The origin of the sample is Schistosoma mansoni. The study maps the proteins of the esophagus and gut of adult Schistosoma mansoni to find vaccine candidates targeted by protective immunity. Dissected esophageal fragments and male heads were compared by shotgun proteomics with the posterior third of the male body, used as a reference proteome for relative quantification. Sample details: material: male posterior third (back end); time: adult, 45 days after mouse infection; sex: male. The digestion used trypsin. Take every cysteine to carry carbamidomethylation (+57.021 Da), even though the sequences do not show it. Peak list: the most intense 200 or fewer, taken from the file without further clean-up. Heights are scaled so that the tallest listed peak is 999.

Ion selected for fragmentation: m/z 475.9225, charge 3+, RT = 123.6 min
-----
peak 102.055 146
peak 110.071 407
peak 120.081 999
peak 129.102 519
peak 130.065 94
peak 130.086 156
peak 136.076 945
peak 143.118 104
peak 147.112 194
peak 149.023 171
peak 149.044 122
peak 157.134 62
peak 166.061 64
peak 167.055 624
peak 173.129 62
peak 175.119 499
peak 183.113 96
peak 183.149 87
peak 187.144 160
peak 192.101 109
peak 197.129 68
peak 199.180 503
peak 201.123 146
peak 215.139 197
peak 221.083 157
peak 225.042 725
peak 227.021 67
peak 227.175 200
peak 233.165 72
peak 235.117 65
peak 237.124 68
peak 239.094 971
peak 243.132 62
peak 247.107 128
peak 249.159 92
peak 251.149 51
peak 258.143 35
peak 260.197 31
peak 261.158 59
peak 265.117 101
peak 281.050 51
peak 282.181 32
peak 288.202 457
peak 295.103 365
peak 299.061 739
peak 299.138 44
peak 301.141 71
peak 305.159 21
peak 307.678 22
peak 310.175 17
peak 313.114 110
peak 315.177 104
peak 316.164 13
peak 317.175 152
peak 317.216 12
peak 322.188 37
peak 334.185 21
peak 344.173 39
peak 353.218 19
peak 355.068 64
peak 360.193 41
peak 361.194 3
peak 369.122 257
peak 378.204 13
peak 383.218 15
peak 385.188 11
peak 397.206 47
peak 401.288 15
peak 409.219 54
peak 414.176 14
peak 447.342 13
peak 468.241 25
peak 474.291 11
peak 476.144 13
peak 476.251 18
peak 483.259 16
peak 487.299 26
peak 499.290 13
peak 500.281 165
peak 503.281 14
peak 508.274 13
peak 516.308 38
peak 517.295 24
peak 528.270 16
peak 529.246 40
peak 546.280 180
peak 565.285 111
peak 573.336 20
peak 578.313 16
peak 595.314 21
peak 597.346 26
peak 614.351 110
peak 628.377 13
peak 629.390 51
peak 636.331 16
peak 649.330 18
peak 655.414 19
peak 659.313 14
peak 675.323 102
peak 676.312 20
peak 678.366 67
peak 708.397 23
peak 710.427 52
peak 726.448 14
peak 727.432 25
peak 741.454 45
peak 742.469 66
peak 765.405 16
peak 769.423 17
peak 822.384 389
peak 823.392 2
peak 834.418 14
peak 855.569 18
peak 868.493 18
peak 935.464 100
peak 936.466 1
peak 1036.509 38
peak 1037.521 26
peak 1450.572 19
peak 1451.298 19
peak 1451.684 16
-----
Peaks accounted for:
immonium F 120.081
immonium Y 136.076
a2 199.180
y1 175.119
immonium H 110.071
y6 822.384
b2 227.175
y4 546.280
immonium E 102.055
y5 675.323
y7 935.464
y3 409.219
internal LYT-H2O 360.193
y4-NH3 529.246
y8 1036.509
y2 322.188
y7++ 468.241
y2-NH3 305.159
y4-H2O 528.270
internal FEH 414.176
internal LYT 378.204
internal LYT-H2O isotope 361.194
y6 isotope 823.392
y7 isotope 936.466
Peptide matches:
  ILYTIFEHSFR [0.99]
Modified residues: none | Mass error: +0.3 ppm | Bonds covered: 9 of 10 | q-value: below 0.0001 | Neutral mass: 1424.746 Da